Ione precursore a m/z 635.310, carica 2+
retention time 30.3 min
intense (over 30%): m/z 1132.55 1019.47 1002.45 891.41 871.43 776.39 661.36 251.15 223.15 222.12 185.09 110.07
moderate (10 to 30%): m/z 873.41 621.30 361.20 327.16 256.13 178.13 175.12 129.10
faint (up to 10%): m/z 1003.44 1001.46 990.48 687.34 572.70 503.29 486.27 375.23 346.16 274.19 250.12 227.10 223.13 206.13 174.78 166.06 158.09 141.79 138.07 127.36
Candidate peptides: {"HLQDDGTQTVR": "near certain"}
Elemental formula: C51H84N18O20
Stretches of unproven order: G6-T7
Peak labels:
y1 +R	175.12
y2 +V	274.19
y3 +T	375.23
y4 +Q	503.29
y6 +GT	661.36
y7 +D	776.39
y8 +D	891.41
y9 +Q	1019.47
y10 +L	1132.55
b2 +HL	251.15
y1-NH3	158.09
y4-NH3	486.27
y8-H2O	873.41
y9-H2O	1001.46
y9-NH3	1002.45
b3-H2O	361.20
a2	223.15
imm. H	110.07

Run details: Material from Homo sapiens was analysed. How were the ions fragmented? By HCD.